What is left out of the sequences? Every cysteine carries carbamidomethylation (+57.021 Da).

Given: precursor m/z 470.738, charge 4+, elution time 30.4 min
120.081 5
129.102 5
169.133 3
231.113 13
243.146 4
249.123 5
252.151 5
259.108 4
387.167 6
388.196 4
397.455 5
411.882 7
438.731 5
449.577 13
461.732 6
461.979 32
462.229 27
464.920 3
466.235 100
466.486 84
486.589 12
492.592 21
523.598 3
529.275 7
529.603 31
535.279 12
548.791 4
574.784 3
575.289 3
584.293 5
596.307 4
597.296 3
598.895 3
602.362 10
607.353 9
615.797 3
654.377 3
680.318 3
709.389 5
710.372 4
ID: EFQELHHLVDEEKAR, probability 99%
PTMs: none
Matched intensity: 57%
Cleavages seen: 6 of 14
Fragment annotation:
120.081,F immonium
243.146,y4-H2O(2+)
249.123,a2
252.151,y4(2+)
259.108,b2-H2O
387.167,b3-H2O
411.882,y10(3+)
449.577,y11(3+)
466.235,parent-H2O(4+)
466.486,parent-NH3(4+)
492.592,y12(3+)
535.279,y13(3+)
548.791,y9(2+)
615.797,b10-H2O(2+)
680.318,b11-H2O(2+)

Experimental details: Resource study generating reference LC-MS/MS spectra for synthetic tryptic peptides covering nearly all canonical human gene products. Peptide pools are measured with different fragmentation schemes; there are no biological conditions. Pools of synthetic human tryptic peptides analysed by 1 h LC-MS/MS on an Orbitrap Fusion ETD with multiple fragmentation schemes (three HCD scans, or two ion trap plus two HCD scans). Recorded for this sample: run type: standard. Tandem mass spectra were obtained by HCD. The peptides are synthetic standards.